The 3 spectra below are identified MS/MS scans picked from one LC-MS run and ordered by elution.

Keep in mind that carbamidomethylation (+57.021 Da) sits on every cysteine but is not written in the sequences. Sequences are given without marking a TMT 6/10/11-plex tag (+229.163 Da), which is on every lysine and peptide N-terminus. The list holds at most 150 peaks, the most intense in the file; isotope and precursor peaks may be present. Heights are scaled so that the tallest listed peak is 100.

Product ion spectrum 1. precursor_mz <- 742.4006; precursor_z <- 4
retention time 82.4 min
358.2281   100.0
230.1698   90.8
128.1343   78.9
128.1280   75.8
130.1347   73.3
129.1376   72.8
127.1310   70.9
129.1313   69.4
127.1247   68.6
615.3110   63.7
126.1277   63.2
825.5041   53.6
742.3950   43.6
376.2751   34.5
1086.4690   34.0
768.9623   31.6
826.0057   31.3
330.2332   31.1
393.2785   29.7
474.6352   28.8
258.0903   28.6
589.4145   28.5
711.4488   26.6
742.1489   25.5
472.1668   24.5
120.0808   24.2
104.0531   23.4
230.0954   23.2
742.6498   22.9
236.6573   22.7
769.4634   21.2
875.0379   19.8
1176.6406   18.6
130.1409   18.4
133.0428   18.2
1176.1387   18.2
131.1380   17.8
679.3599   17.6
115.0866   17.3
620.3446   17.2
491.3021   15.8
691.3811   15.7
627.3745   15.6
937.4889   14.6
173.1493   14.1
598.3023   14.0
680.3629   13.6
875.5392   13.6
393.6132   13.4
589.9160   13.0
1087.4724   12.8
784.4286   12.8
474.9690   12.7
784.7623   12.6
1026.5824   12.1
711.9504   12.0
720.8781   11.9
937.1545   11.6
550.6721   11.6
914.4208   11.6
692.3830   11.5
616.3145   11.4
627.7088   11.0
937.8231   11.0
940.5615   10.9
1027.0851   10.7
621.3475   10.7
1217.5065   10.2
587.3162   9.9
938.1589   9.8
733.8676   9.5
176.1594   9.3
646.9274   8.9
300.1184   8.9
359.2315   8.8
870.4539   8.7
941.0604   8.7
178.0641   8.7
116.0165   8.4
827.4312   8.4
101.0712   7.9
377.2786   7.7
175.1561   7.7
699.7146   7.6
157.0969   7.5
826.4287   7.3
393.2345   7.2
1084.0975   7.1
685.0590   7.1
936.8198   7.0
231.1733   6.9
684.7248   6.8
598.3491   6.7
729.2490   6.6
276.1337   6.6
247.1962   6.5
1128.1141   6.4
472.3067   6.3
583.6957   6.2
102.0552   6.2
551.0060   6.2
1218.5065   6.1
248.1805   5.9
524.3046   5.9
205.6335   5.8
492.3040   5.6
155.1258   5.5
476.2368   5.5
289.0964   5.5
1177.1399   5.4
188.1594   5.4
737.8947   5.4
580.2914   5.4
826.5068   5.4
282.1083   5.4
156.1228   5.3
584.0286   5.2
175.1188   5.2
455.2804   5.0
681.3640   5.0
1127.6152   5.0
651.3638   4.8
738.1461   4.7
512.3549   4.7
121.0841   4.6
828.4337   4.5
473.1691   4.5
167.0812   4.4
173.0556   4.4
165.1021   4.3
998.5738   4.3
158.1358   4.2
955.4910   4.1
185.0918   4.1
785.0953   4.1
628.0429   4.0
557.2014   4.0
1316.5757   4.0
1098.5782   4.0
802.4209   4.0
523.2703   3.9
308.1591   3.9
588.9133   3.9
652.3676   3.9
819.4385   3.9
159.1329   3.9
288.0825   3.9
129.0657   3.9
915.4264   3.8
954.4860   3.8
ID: QPCPSDGDMVIDEDKSKK with an M+1 precursor, probability 99%
PTMs: only the fixed ones
Residues whose order the peaks leave open: G7-D8, K15-K17
Annotated peaks:
m/z 358.2281: b1
m/z 230.1698: tag ion
m/z 128.1343: reporter
m/z 128.1280: reporter
m/z 130.1347: reporter
m/z 129.1376: reporter
m/z 127.1310: reporter
m/z 129.1313: reporter
m/z 127.1247: reporter
m/z 615.3110: b3
m/z 126.1277: reporter
m/z 825.5041: y8²⁺
m/z 742.3950: precursor⁴⁺ M+1
m/z 376.2751: y1
m/z 1086.4690: b8
m/z 768.9623: y7²⁺
m/z 826.0057: y8²⁺ M+1
m/z 330.2332: a1
m/z 393.2785: y4³⁺
m/z 474.6352: y6³⁺
m/z 258.0903: internal PC
m/z 589.4145: y4²⁺
m/z 711.4488: y6²⁺
m/z 742.1489: precursor⁴⁺
m/z 472.1668: internal PSDGD
m/z 104.0531: immonium M
m/z 230.0954: internal PC-CO
m/z 742.6498: precursor⁴⁺ M+2
m/z 769.4634: y7²⁺ M+1
m/z 875.0379: y9²⁺
m/z 1176.6406: y15²⁺ M+1
m/z 130.1409: reporter
m/z 133.0428: immonium C(cam)
m/z 1176.1387: y15²⁺
m/z 131.1380: reporter
m/z 627.3745: y10³⁺
m/z 875.5392: y9²⁺ M+1
m/z 393.6132: y4³⁺ M+1
m/z 589.9160: y4²⁺ M+1
m/z 1087.4724: b8 M+1
m/z 784.4286: y15³⁺
m/z 474.9690: y6³⁺ M+1
m/z 784.7623: y15³⁺ M+1
m/z 1026.5824: y12²⁺
m/z 711.9504: y6²⁺ M+1
m/z 550.6721: y8³⁺
m/z 914.4208: b6
m/z 616.3145: b3 M+1
m/z 627.7088: y10³⁺ M+1
m/z 940.5615: y10²⁺
m/z 1027.0851: y12²⁺ M+1
m/z 1217.5065: b9
m/z 587.3162: a3
m/z 646.9274: y5²⁺
m/z 300.1184: internal PSD
m/z 359.2315: b1 M+1
m/z 941.0604: y10²⁺ M+1
m/z 101.0712: immonium Q
m/z 377.2786: y1 M+1
m/z 157.0969: internal PS-CO
m/z 1084.0975: y13²⁺
m/z 685.0590: y12³⁺ M+1
m/z 231.1733: tag ion M+1
m/z 684.7248: y12³⁺
m/z 1128.1141: y14²⁺ M+1
m/z 583.6957: y9³⁺
m/z 102.0552: immonium E
m/z 551.0060: y8³⁺ M+1
m/z 1218.5065: b9 M+1
m/z 1177.1399: y15²⁺ M+2
m/z 737.8947: precursor-NH3⁴⁺
m/z 826.5068: y8²⁺ M+2
m/z 282.1083: internal PSD-H2O
m/z 584.0286: y9³⁺ M+1
m/z 455.2804: b2
m/z 1127.6152: y14²⁺
m/z 738.1461: precursor-NH3⁴⁺ M+1
m/z 473.1691: internal PSDGD M+1
m/z 167.0812: internal PS-H2O
m/z 173.0556: internal DG
m/z 185.0918: internal PS
m/z 785.0953: y15³⁺ M+2
m/z 628.0429: y10³⁺ M+2
m/z 557.2014: internal PCPSD
m/z 1316.5757: b10
m/z 288.0825: internal DGD
m/z 915.4264: b6 M+1

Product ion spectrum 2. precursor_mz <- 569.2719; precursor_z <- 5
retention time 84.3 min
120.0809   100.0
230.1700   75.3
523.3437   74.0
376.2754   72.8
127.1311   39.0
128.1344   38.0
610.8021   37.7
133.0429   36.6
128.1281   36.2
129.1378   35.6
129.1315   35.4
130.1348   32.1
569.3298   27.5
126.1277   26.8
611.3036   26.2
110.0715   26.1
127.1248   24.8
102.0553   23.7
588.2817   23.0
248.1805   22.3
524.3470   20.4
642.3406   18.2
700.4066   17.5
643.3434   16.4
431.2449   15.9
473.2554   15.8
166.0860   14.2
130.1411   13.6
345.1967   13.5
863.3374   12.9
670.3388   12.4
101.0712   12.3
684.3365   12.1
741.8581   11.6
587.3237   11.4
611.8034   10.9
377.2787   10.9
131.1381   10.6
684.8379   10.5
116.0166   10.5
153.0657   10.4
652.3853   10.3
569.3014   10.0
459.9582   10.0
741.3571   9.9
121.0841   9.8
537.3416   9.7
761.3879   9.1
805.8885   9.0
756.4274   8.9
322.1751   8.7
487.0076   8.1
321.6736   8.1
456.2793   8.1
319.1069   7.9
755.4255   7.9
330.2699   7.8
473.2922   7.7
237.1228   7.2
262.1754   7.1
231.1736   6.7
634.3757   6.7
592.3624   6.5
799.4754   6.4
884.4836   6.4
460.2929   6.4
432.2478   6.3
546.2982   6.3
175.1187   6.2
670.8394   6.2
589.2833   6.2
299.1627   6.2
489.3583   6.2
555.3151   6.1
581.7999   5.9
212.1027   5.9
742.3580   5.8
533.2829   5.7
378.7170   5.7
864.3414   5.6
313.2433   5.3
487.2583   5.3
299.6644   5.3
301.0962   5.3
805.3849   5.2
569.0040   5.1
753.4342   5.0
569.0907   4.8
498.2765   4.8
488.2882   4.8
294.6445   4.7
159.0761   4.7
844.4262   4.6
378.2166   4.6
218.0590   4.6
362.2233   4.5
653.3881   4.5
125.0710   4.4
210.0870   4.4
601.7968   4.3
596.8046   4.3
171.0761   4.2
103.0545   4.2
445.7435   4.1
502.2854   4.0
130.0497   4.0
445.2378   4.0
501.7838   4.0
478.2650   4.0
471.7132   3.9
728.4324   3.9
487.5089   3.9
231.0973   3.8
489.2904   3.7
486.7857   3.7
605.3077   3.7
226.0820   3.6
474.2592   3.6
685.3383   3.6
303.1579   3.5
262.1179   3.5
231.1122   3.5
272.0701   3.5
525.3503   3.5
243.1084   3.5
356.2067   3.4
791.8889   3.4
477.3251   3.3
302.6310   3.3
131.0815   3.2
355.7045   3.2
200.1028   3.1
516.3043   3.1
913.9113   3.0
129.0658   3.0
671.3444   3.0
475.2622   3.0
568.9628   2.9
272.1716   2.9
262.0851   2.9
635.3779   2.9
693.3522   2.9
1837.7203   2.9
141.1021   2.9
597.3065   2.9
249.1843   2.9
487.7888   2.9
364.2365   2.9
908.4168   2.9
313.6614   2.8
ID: DQDCDKFNQCGTCTEFK with an M+2 precursor, probability 99%
PTMs: only the fixed ones
Residues whose order the peaks leave open: C4-D5, C10-G11, T12-C13
Annotated peaks:
m/z 120.0809: immonium F
m/z 230.1700: tag ion
m/z 523.3437: y2
m/z 376.2754: y1
m/z 127.1311: reporter
m/z 128.1344: reporter
m/z 610.8021: b6²⁺
m/z 133.0429: immonium C(cam)
m/z 128.1281: reporter
m/z 129.1378: reporter
m/z 129.1315: reporter
m/z 130.1348: reporter
m/z 126.1277: reporter
m/z 611.3036: b6²⁺ M+1
m/z 127.1248: reporter
m/z 102.0553: immonium E
m/z 588.2817: b3
m/z 524.3470: y2 M+1
m/z 473.2554: b2
m/z 130.1411: reporter
m/z 345.1967: b1
m/z 863.3374: b5
m/z 101.0712: immonium Q
m/z 684.3365: b7²⁺
m/z 741.8581: b8²⁺ M+1
m/z 611.8034: b6²⁺ M+2
m/z 377.2787: y1 M+1
m/z 131.1381: reporter
m/z 684.8379: b7²⁺ M+1
m/z 652.3853: y3
m/z 741.3571: b8²⁺
m/z 121.0841: immonium F M+1
m/z 805.8885: b9²⁺ M+1
m/z 319.1069: internal CGT
m/z 262.1754: y2²⁺
m/z 231.1736: tag ion M+1
m/z 634.3757: y3-H2O
m/z 589.2833: b3 M+1
m/z 742.3580: b8²⁺ M+2
m/z 864.3414: b5 M+1
m/z 301.0962: internal CGT-H2O
m/z 805.3849: b9²⁺
m/z 753.4342: y4
m/z 653.3881: y3 M+1
m/z 601.7968: b6-H2O²⁺
m/z 474.2592: b2 M+1
m/z 685.3383: b7²⁺ M+2
m/z 525.3503: y2 M+2
m/z 913.9113: b11²⁺
m/z 635.3779: y3-H2O M+1

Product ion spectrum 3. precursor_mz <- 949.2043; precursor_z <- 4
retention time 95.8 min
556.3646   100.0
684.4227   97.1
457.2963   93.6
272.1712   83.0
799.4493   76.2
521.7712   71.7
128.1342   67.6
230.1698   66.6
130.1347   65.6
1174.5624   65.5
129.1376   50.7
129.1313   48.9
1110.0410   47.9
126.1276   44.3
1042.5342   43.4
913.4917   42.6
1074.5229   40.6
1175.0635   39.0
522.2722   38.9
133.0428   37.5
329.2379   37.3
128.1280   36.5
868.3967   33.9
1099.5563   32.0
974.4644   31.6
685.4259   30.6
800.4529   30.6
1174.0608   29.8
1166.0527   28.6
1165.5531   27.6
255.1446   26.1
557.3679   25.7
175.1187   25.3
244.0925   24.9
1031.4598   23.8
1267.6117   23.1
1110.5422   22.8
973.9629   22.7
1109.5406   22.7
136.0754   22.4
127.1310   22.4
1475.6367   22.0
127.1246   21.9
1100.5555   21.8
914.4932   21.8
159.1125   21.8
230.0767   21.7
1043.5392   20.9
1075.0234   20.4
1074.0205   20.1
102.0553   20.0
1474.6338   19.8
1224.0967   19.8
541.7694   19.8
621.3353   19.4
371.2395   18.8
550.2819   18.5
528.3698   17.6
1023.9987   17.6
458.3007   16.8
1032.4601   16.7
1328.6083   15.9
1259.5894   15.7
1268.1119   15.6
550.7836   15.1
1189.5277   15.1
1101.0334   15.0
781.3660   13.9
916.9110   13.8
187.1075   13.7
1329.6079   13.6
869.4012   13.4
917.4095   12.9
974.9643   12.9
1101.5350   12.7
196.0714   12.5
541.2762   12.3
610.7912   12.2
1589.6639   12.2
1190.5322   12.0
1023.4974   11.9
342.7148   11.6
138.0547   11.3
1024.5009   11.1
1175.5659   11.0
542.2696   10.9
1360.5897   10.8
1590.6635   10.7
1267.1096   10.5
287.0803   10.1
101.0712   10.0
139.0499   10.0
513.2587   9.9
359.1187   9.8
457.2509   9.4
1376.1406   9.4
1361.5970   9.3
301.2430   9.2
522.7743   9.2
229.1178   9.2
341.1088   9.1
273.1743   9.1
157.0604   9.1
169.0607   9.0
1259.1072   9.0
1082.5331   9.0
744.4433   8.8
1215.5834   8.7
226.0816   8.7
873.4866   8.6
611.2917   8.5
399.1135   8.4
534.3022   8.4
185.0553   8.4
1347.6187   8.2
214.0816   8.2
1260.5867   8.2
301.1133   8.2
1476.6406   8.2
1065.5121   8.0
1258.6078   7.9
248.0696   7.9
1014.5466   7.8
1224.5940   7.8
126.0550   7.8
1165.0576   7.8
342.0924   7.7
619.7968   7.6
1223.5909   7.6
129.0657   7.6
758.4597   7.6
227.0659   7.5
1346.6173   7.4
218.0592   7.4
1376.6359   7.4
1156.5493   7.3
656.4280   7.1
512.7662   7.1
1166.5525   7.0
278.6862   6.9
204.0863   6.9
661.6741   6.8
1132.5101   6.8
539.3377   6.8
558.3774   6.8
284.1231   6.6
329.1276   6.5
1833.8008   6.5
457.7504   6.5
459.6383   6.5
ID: VQVQDNEGCSVEATVKDNGNGTYSCSYVPR with an M+2 precursor, probability 99%
PTMs: only the fixed ones
Residues whose order the peaks leave open: G19-N20
Annotated peaks:
m/z 556.3646: b3
m/z 684.4227: b4
m/z 457.2963: b2
m/z 272.1712: y2
m/z 799.4493: b5
m/z 128.1342: reporter
m/z 230.1698: tag ion
m/z 130.1347: reporter
m/z 1174.5624: y19²⁺ M+1
m/z 129.1376: reporter
m/z 129.1313: reporter
m/z 1110.0410: y18²⁺ M+1
m/z 126.1276: reporter
m/z 1042.5342: b7
m/z 913.4917: b6
m/z 1074.5229: y17²⁺ M+1
m/z 1175.0635: y19²⁺ M+2
m/z 133.0428: immonium C(cam)
m/z 329.2379: b1
m/z 128.1280: reporter
m/z 868.3967: y7
m/z 1099.5563: b8
m/z 974.4644: y15²⁺ M+1
m/z 685.4259: b4 M+1
m/z 800.4529: b5 M+1
m/z 1174.0608: y19²⁺
m/z 1166.0527: y19-NH3²⁺ M+1
m/z 1165.5531: y19-NH3²⁺
m/z 255.1446: y2-NH3
m/z 557.3679: b3 M+1
m/z 175.1187: y1
m/z 244.0925: internal QD
m/z 1031.4598: y8
m/z 1267.6117: y21²⁺ M+1
m/z 1110.5422: y18²⁺ M+2
m/z 973.9629: y15²⁺
m/z 1109.5406: y18²⁺
m/z 136.0754: immonium Y
m/z 127.1310: reporter
m/z 1475.6367: y13 M+1
m/z 127.1246: reporter
m/z 1100.5555: b8 M+1
m/z 914.4932: b6 M+1
m/z 159.1125: internal SV-CO
m/z 230.0767: internal DN
m/z 1043.5392: b7 M+1
m/z 1075.0234: y17²⁺ M+2
m/z 1074.0205: y17²⁺
m/z 102.0553: immonium E
m/z 1474.6338: y13
m/z 1224.0967: y20²⁺ M+1
m/z 621.3353: y5
m/z 371.2395: y3
m/z 528.3698: a3
m/z 1023.9987: y16²⁺ M+1
m/z 458.3007: b2 M+1
m/z 1032.4601: y8 M+1
m/z 1328.6083: b10-H2O
m/z 1259.5894: b9
m/z 1268.1119: y21²⁺ M+2
m/z 1189.5277: y10
m/z 1101.0334: y18-NH3²⁺
m/z 781.3660: y6
m/z 187.1075: internal SV
m/z 1329.6079: b10-H2O M+1
m/z 869.4012: y7 M+1
m/z 974.9643: y15²⁺ M+2
m/z 1101.5350: y18-NH3²⁺ M+1
m/z 1589.6639: y14
m/z 1190.5322: y10 M+1
m/z 1023.4974: y16²⁺
m/z 1024.5009: y16²⁺ M+2
m/z 1175.5659: y19²⁺ M+3
m/z 1360.5897: y12
m/z 1590.6635: y14 M+1
m/z 1267.1096: y21²⁺
m/z 101.0712: immonium Q
m/z 359.1187: internal DNE
m/z 1361.5970: y12 M+1
m/z 301.2430: a1
m/z 229.1178: internal VE
m/z 341.1088: internal DNE-H2O
m/z 273.1743: y2 M+1
m/z 1259.1072: y21-NH3²⁺ M+1
m/z 1082.5331: b8-NH3
m/z 534.3022: y4
m/z 1347.6187: b10 M+1
m/z 1260.5867: b9 M+1
m/z 301.1133: internal NEG
m/z 1476.6406: y13 M+2
m/z 1065.5121: y17-NH3²⁺
m/z 1258.6078: y21-NH3²⁺
m/z 248.0696: internal CS
m/z 1014.5466: a7
m/z 1224.5940: y20²⁺ M+2
m/z 1165.0576: y19-H2O²⁺
m/z 1223.5909: y20²⁺
m/z 1346.6173: b10
m/z 218.0592: internal GC
m/z 656.4280: a4
m/z 1166.5525: y19-NH3²⁺ M+2
m/z 1132.5101: y9
m/z 539.3377: b3-NH3
m/z 558.3774: internal TVK

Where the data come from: The sample material stems from Mus musculus. Primary mouse lung fibroblasts were adapted for two weeks to different temperatures and medium osmolarities to study proteome and phosphoproteome adaptation to changes in water potential. Ten samples (five conditions in duplicate) were TMT-labelled, pooled and fractionated. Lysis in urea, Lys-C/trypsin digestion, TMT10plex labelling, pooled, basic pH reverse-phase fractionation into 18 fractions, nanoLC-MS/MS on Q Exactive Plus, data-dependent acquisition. Recorded for this sample: material: primary lung fibroblasts; tmt channels: control, hypoosmotic, hyperosmotic, low temperature, high temperature (duplicates) mixed in one run. The proteins had been digested by trypsin. The technique used to fragment the peptides was HCD.